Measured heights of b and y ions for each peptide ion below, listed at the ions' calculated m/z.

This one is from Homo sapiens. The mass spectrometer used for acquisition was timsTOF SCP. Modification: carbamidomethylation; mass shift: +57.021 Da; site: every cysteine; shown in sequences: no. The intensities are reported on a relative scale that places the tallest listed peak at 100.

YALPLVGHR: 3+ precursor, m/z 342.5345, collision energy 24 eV
312.178	42	y2
339.706	84	y6^2+
348.192	36	b3
369.199	100	y3
445.245	38	b4
468.268	71	y4
581.352	46	y5
678.405	68	y6

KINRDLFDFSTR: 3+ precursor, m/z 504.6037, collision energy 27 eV
276.167	43	y2
363.199	54	y3
370.724	72	b6^2+
386.685	45	y6^2+
444.259	61	b7^2+
501.772	75	b8^2+
510.267	32	y4
512.330	45	b4
625.294	60	y5
627.357	52	b5
635.812	42	y10^2+
692.354	100	y11^2+
772.362	65	y6
887.510	29	b7

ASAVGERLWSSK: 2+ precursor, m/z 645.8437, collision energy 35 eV
321.177	88	y3
329.182	93	b4
386.203	58	b5
507.256	90	y4
776.441	100	y6
784.431	93	b8
962.505	14	y8
970.510	42	b9
1057.542	78	b10

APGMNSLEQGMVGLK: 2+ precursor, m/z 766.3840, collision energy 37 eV
317.218	55	y3
357.159	31	b4
416.287	98	y4
471.202	100	b5
547.327	54	y5
558.234	82	b6
604.349	73	y6
671.318	45	b7
732.407	27	y7
800.361	45	b8
861.450	76	y8
928.419	60	b9
974.534	47	y9
985.441	85	b10
1061.566	64	y10
1175.609	45	y11
1215.550	81	b12
1363.671	50	y13

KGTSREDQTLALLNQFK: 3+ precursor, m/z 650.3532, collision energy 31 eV
294.181	51	y2
325.187	100	y5^2+
387.691	68	b7^2+
422.240	91	y3
473.790	76	y8^2+
502.244	64	b9^2+
536.283	97	y4
558.786	87	b10^2+
594.304	94	b11^2+
649.367	54	y5
650.846	68	b12^2+
707.388	14	b13^2+
762.451	61	y6
764.410	65	b14^2+
828.439	93	b15^2+
833.488	21	y7
902.433	16	b8
910.979	60	y16^2+
946.572	46	y8
1003.480	76	b9

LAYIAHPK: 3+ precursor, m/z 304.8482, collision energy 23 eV
244.166	87	y2
348.192	46	b3
381.224	51	y3
452.262	100	y4
565.346	49	y5
728.409	45	y6

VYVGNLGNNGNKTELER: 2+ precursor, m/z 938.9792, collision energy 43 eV
304.162	32	y2
417.246	40	y3
546.288	87	y4
646.356	48	b6
647.336	62	y5
817.420	36	b8
889.474	58	y7
931.463	100	b9
946.495	47	y8
988.485	81	b10
1060.538	26	y9
1174.581	39	y10
1231.603	42	y11

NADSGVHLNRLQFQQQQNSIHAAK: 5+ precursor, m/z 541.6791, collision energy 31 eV
289.187	52	y3
313.685	59	y6^2+
370.706	56	y7^2+
426.246	73	y4
498.765	56	y9^2+
532.765	100	b10^2+
539.330	82	y5
544.236	56	b6
626.362	49	y6
626.823	45	y11^2+
740.405	43	y7
790.900	38	b14^2+
794.379	38	b8
854.929	58	b15^2+
868.464	32	y8
898.979	64	y15^2+
996.522	6	y9
1012.543	61	y17^2+
1083.525	5	b19^2+
1295.665	29	y23^2+

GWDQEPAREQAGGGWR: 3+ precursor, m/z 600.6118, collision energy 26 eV
475.241	44	y4
487.194	38	b4
532.263	44	y5
592.800	55	y11^2+
599.268	34	b10^2+
603.300	63	y6
616.236	31	b5
634.786	53	b11^2+
657.321	46	y12^2+
721.350	100	y13^2+
778.864	56	y14^2+
1197.528	14	b10

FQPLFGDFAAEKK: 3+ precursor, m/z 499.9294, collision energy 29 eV
275.208	45	y2
276.134	18	b2
404.250	56	y3
404.714	78	y7^2+
475.287	23	y4
486.271	43	b4
546.325	28	y5
563.301	100	y10^2+
611.827	32	y11^2+
633.340	62	b5
676.338	69	b12^2+
693.393	59	y6
808.420	31	y7
865.441	97	y8
1012.510	42	y9
1125.594	29	y10